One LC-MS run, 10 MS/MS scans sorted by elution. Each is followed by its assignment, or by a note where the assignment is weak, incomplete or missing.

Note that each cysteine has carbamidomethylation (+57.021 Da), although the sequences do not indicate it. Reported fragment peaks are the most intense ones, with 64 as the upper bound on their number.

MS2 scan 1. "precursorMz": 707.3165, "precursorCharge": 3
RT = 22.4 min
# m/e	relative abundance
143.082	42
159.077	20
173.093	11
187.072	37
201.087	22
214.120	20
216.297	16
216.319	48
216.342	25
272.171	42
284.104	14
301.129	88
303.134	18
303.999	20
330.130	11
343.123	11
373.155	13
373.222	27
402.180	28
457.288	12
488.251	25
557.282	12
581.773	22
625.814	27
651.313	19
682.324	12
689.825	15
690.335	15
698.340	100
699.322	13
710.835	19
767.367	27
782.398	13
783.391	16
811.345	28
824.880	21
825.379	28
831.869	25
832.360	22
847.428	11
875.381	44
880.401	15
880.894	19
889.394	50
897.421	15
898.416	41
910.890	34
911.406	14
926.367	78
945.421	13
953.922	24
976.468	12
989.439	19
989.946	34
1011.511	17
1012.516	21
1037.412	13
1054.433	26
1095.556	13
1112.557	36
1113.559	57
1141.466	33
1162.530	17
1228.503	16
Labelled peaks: 143.082 b_2; 214.120 b_3; 457.288 y_4; 581.773 y_11^2+; 767.367 y_15^2+; 824.880 y_16^2+; 825.379 y_16^2+ isotope; 847.428 y_8; 880.401 y_17-18^2+; 880.894 y_17-17^2+; 889.394 y_17^2+; 945.421 y_18-17^2+; 953.922 y_18^2+; 976.468 y_9; 989.439 y_19^2+; 989.946 y_19^2+ isotope; 1162.530 y_11
Interpretation: AAAEEDNGSIGEETDSSPGRK, 90%
Matched intensity: 23% | Protein match: Stromal interaction molecule 1 (STIM1, Q58CP9) | Residues: 650-670 | Taxon: Bos taurus
Likely interfering peptide: DASSQDCYDTPR, 2+, precursor 707.78. Ions: 187.072 b_2; 272.171 y_2; 373.222 y_3; 488.251 y_4; 651.313 y_5; 811.345 y_6; 926.367 y_7; 1054.433 y_8; 1141.466 y_9

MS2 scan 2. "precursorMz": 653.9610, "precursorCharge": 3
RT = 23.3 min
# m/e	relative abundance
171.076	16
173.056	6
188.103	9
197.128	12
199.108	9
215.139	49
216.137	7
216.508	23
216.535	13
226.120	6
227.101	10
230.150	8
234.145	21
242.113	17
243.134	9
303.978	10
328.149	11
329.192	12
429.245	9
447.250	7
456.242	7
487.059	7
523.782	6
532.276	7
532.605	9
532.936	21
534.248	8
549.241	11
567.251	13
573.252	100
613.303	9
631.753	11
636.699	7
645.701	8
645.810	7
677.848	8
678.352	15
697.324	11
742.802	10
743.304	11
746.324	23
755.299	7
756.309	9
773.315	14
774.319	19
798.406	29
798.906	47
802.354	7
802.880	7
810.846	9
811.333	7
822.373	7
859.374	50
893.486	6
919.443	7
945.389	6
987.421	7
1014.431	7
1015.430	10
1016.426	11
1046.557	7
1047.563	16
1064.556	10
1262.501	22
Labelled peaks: 215.139 a_2; 216.137 y_2-18; 234.145 y_2; 243.134 b_2; 328.149 PET internal; 456.242 PETK internal; 573.252 y_15^3+; 631.753 y_11^2+; 746.324 y_13^2+; 810.846 y_14^2+; 859.374 y_15^2+; 1262.501 y_11
Interpretation: EIPETKPQDGEEEEDSK, 90%
Matched intensity: 36% | Protein match: Choline/ethanolamine transporter FLVCR2 (FLVCR2, A0A3Q1MBZ7) | Residues: 591-607 | Taxon: Bos taurus

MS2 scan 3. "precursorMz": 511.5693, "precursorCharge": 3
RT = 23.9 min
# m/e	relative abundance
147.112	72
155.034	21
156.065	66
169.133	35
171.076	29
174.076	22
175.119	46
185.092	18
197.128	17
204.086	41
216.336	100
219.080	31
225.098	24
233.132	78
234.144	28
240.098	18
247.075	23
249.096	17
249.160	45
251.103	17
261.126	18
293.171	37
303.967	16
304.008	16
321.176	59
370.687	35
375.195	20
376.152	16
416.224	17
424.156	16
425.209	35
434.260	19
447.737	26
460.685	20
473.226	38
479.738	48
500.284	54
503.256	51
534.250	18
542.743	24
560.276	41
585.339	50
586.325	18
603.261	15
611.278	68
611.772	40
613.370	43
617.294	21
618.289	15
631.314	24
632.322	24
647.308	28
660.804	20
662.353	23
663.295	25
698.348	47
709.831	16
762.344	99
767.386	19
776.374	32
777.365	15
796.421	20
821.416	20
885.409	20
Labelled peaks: 175.119 y_1; 185.092 a_2; 293.171 y_5^2+; 375.195 y_3; 473.226 y_12^3+; 542.743 y_9^2+; 585.339 y_5; 611.278 y_10^2+; 660.804 y_11^2+
Interpretation: DPVHSCDHPLAER, 90%
Matched intensity: 15% | Protein match: S-phase cyclin A associated protein in the ER (SCAPER, A0AAA9RVV3) | Residues: 331-343 | Taxon: Bos taurus

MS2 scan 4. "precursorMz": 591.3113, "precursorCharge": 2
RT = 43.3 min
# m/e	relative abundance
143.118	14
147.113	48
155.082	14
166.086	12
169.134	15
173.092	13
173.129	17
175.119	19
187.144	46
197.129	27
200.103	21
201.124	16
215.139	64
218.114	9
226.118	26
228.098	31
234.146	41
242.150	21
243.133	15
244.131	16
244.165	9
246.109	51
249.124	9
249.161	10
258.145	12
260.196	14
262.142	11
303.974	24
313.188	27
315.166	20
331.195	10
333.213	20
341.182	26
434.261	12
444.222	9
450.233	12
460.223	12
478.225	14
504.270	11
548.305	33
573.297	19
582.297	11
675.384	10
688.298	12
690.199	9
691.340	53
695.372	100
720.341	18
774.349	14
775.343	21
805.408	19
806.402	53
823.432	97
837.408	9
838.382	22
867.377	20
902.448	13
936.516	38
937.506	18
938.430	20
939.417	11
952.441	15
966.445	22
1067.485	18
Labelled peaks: 147.113 y_1; 218.114 a_3; 228.098 b_3-18; 234.146 y_2; 246.109 b_3; 315.166 NTV internal; 333.213 y_3; 341.182 b_4-18; 434.261 y_4; 548.305 y_5; 695.372 y_6; 806.402 y_7-17; 823.432 y_7; 936.516 y_8
Interpretation: SGTLQFNTVSK, 99%
Matched intensity: 39% | Protein match: Junctional adhesion molecule B (JAM2, A4IFI9) | Residues: 196-206 | Taxon: Bos taurus
Likely interfering peptide: LTVM[Oxidation]TDLEDK, 2+, precursor 590.79. Ions: 215.139 b_2; 262.142 y_2; 504.270 y_4; 720.341 y_6; 867.377 y_7; 966.445 y_8

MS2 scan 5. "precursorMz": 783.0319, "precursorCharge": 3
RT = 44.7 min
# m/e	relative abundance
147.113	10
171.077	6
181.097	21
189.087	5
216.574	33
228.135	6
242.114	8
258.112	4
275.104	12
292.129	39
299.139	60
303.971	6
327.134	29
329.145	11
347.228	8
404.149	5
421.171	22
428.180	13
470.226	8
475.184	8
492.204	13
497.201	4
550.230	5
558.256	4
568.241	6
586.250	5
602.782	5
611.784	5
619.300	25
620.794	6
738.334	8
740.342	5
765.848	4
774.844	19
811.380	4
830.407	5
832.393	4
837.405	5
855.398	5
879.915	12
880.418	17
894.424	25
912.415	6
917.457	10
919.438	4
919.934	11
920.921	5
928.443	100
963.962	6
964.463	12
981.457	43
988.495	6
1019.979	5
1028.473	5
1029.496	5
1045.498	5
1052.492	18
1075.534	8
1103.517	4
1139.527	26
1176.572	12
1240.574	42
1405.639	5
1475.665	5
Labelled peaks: 147.113 y_1; 275.104 b_2-17; 292.129 b_2; 329.145 QEA internal; 404.149 b_3-17; 421.171 b_3; 475.184 b_4-17; 492.204 b_4; 738.334 y_15^2+; 740.342 y_7; 811.380 y_8; 855.398 b_8-17; 879.915 y_18^2+; 880.418 y_18^2+ isotope; 919.438 y_19-18^2+; 919.934 y_19-17^2+; 928.443 y_19^2+; 963.962 y_20^2+; 964.463 y_20^2+ isotope; 1019.979 y_21-17^2+; 1028.473 y_21^2+; 1045.498 y_10; 1475.665 y_15
Interpretation: YQEAPPSVANSTGPHAASCFGAK, 90%
Matched intensity: 38% | Protein match: Catenin delta 1 (CTNND1, A0ABI0NUK1) | Residues: 600-622 | Taxon: Bos taurus
Likely interfering peptide: YYTSASGDEM[Oxidation]VSLK, 2+, precursor 783.85. Ions: 327.134 b_2; 347.228 y_3; 428.180 b_3; 586.250 b_5; 837.405 y_7; 894.424 y_8; 981.457 y_9; 1052.492 y_10; 1139.527 y_11; 1240.574 y_12

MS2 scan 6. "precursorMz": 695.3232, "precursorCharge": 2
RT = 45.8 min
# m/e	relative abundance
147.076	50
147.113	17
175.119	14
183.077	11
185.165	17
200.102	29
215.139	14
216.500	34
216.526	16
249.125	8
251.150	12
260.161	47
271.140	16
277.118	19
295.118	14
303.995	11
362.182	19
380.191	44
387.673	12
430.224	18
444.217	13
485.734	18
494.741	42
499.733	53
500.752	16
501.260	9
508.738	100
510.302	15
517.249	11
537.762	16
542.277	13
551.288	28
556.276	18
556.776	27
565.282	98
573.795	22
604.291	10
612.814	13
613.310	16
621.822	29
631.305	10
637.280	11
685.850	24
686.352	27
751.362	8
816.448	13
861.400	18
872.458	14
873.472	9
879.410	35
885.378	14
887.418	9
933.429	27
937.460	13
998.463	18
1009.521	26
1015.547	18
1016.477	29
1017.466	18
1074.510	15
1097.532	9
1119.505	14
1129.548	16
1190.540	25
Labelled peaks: 175.119 y_1; 183.077 b_2-17; 200.102 b_2; 271.140 b_3; 933.429 y_8; 1119.505 y_9; 1190.540 y_10
Interpretation: AQAWSQDIAEDR, 90%
Matched intensity: 10% | Protein match: Cullin 7 (CUL7, E1BK00) | Residues: 984-995 | Taxon: Bos taurus

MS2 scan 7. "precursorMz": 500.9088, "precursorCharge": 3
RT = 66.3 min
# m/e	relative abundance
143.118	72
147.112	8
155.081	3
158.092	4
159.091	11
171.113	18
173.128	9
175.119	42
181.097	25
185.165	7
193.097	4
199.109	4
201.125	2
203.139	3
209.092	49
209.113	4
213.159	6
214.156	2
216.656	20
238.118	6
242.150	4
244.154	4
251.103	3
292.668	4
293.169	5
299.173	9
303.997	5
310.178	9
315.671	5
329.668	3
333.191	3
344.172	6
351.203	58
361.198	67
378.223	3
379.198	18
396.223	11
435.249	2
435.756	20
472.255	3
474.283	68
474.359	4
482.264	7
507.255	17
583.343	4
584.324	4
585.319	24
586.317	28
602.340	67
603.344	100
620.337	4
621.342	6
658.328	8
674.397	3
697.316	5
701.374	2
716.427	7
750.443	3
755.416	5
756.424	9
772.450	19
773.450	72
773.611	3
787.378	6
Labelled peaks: 147.112 y_1; 159.091 imm W; 173.128 a_2; 201.125 b_2; 310.178 y_2; 329.668 b_5^2+; 472.255 b_4; 658.328 b_5; 697.316 y_5-17; 787.378 b_6
Interpretation: SLRDWEQFEYK, 90%
Matched intensity: 6% | Protein match: Nuclear mitotic apparatus protein 1 (NUMA1, A0ABI0P0E9) | Residues: 112-122 | Taxon: Bos taurus

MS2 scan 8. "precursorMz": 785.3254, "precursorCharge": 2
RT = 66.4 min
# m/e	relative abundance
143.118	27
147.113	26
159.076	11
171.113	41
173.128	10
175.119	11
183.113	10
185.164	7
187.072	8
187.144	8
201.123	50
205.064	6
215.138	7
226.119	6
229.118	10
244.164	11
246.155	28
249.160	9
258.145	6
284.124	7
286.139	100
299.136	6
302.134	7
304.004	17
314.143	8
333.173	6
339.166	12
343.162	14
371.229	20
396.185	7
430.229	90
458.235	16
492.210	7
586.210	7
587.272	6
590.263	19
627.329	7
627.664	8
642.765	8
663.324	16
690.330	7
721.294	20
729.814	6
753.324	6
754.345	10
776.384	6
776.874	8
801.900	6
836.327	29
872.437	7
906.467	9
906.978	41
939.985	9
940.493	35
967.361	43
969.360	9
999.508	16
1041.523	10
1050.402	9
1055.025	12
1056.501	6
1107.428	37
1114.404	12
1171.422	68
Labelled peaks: 143.118 a_2; 147.113 y_1; 159.076 GE-28 internal; 171.113 b_2; 187.072 GE internal; 201.123 LD-28 internal; 205.064 GM[Oxidation] internal; 229.118 LD internal; 258.145 a_3; 284.124 PGE internal; 286.139 b_3; 333.173 y_3; 430.229 y_4; 586.210 y_10^2+; 590.263 y_5; 642.765 y_11^2+; 721.294 y_6; 753.324 p-64^2+; 836.327 y_7; 967.361 y_8; 1050.402 y_9-64; 1107.428 y_10-64; 1114.404 y_9; 1171.422 y_10
Interpretation: GLDIGM[Oxidation]MDMCPGEK, 98%
Matched intensity: 59% | Protein match: peptidylprolyl isomerase (FKBP7, F6RD06) | Residues: 95-108 | Taxon: Bos taurus

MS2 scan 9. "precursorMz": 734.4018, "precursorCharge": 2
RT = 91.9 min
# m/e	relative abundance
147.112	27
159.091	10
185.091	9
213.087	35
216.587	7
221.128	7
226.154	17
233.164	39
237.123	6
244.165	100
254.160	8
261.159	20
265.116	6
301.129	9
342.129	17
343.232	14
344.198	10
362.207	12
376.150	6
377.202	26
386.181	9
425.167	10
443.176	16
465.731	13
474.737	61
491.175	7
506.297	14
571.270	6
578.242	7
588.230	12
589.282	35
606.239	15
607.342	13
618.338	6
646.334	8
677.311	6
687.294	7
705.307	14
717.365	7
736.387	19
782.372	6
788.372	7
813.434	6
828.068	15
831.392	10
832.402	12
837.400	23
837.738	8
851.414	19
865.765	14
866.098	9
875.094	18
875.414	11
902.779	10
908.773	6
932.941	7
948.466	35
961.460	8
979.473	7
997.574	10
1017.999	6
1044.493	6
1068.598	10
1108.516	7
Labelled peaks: 147.112 y_1; 159.091 imm W; 301.129 b_3; 813.434 y_8; 997.574 y_10; 1068.598 y_11
Interpretation: GGWVAALDLGNGPIK, 80%; alternatively GGWVAALDLGNGIPK, 10%
The order of two neighbouring residues is in doubt.

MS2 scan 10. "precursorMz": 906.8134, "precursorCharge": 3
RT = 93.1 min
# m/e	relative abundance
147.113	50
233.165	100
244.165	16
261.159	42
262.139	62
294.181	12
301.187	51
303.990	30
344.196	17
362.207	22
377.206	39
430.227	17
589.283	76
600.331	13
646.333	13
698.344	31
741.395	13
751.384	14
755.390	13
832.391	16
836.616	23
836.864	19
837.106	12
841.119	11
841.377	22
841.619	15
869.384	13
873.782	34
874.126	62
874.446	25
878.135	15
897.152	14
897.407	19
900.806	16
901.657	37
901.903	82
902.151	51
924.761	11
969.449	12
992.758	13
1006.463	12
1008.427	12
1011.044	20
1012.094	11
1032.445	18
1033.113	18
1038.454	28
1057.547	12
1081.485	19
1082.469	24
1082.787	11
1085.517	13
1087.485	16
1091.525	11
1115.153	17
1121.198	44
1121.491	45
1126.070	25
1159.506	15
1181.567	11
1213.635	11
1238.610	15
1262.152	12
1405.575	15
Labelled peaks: 147.113 y_1; 294.181 y_2; 698.344 y_6; 741.395 y_13^2+; 900.806 p-18^3+; 1011.044 b_18^2+; 1057.547 y_18^2+; 1126.070 y_19^2+
Interpretation: VPSAIHQLYLDSNRIEAIPSGYFK, 90%
Matched intensity: 11% | Protein match: Prolargin (PRELP, Q9GKN8) | Residues: 239-262 | Taxon: Bos taurus

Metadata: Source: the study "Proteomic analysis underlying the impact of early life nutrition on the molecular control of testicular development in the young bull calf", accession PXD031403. The sample comes from Bos taurus. The sample: material: testes parenchyma. Digest: trypsin. Instrument used: Q Exactive. Fragmentation used: HCD.